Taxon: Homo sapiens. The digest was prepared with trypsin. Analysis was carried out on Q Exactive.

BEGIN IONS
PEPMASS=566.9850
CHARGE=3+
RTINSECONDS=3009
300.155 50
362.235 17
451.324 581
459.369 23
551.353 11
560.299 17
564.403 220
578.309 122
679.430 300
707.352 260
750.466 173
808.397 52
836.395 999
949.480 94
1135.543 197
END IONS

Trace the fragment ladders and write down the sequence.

A precursor at m/z 566.9850 with charge 3+ means a neutral mass of 1697.933 Da.

The y series goes from the C-terminus, and its starting value is water plus a proton (19.018):
y1 451.324: +432.306 = K(+304.21)
y2 564.403: +113.079 = L/I
y3 679.430: +115.027 = D
y4 750.466: +71.036 = A
Last y ion to MH+: 948.47 = an unread stretch

The b-ion series, read from the N-terminus, with a start of 1.007 (one proton):
b1 362.235: +361.228 = G with the terminal +304.21
b3 578.309: +216.074 = maybe D + T, or E + S; order not shown
b4 707.352: +129.043 = E
b5 836.395: +129.043 = E
b6 949.480: +113.085 = L/I
b? 1135.543: +186.063 = maybe W, or A + D, or E + G; order not shown
Whole peptide (MH+, less water) minus the last b ion: 545.39 = maybe K(+304.21) + L/I; order not shown

From these steps alone: [TMTpro]-G<gap 216.074>EELADLK[TMTpro]. Mass does not tell L from I, so L stands for either.

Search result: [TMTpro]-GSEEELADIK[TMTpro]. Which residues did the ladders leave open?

216.074 Da is SE, whose residues add up to 216.075.
Peptide mass: 1697.933 Da (calculated).

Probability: 99%
Ions assigned:
ion	m/z
b5+	836.40
y1+	451.32
y3+	679.43
b4+	707.35
y2+	564.40
b8+	1135.54
y4+	750.47
b3+	578.31
b6+	949.48
a5+	808.40
internal LAD	300.16
b3-H2O+	560.30
b1+	362.24